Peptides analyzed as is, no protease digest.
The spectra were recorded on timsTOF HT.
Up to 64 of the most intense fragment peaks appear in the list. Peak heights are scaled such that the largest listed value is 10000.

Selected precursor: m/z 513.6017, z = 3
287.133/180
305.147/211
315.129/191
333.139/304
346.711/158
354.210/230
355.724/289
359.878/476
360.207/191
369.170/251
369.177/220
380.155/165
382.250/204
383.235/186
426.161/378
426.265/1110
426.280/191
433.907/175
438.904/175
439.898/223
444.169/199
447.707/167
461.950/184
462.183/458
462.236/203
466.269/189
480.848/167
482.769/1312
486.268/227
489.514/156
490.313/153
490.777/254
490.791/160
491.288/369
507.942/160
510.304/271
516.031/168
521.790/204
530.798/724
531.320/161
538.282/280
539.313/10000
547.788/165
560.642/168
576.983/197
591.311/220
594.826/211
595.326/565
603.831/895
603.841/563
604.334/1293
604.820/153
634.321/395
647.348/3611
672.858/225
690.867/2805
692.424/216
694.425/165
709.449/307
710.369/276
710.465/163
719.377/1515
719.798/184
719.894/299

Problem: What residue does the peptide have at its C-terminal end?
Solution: That is leucine or isoleucine (L/I).

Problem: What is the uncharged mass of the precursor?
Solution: (m/z − 1.00728) × 3 = 1537.783 Da.

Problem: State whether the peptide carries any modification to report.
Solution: No, nothing to report.

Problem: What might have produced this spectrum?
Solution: TGSSEPEAAPAPRRL 0.99

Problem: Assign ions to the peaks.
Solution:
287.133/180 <unassigned>
305.147/211 <a4>
315.129/191 <b4-18>
333.139/304 <b4>
346.711/158 <y6-17(2+)>
354.210/230 <unassigned>
355.724/289 <unassigned>
359.878/476 <unassigned>
360.207/191 <unassigned>
369.170/251 <unassigned>
369.177/220 <int. PEAA>
380.155/165 <unassigned>
382.250/204 <unassigned>
383.235/186 <unassigned>
426.161/378 <unassigned>
426.265/1110 <y8(2+)>
426.280/191 <unassigned>
433.907/175 <unassigned>
438.904/175 <unassigned>
439.898/223 <unassigned>
444.169/199 <b5-18>
447.707/167 <unassigned>
461.950/184 <unassigned>
462.183/458 <b5>
462.236/203 <unassigned>
466.269/189 <unassigned>
480.848/167 <unassigned>
482.769/1312 <unassigned>
486.268/227 <unassigned>
489.514/156 <unassigned>
490.313/153 <unassigned>
490.777/254 <unassigned>
490.791/160 <y9(2+)>
491.288/369 <unassigned>
507.942/160 <unassigned>
510.304/271 <unassigned>
516.031/168 <unassigned>
521.790/204 <unassigned>
530.798/724 <y10-17(2+)>
531.320/161 <unassigned>
538.282/280 <unassigned>
539.313/10000 <y10(2+)>
547.788/165 <unassigned>
560.642/168 <unassigned>
576.983/197 <unassigned>
591.311/220 <unassigned>
594.826/211 <y11-18(2+)>
595.326/565 <y11-17(2+)>
603.831/895 <y11(2+)>
603.841/563 <unassigned>
604.334/1293 <y11(2+)+i>
604.820/153 <unassigned>
634.321/395 <unassigned>
647.348/3611 <y12(2+)>
672.858/225 <unassigned>
690.867/2805 <y13(2+)>
692.424/216 <y6-17>
694.425/165 <unassigned>
709.449/307 <y6>
710.369/276 <y14-18(2+)>
710.465/163 <unassigned>
719.377/1515 <y14(2+)>
719.798/184 <unassigned>
719.894/299 <unassigned>

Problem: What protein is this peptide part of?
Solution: ProSAAS (Pcsk1n, Q9QXV0), residues 202 to 216.

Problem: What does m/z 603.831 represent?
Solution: Assignment for m/z 603.831: y11(2+), i.e. the last 11 residues (EPEAAPAPRRL), charge 2+.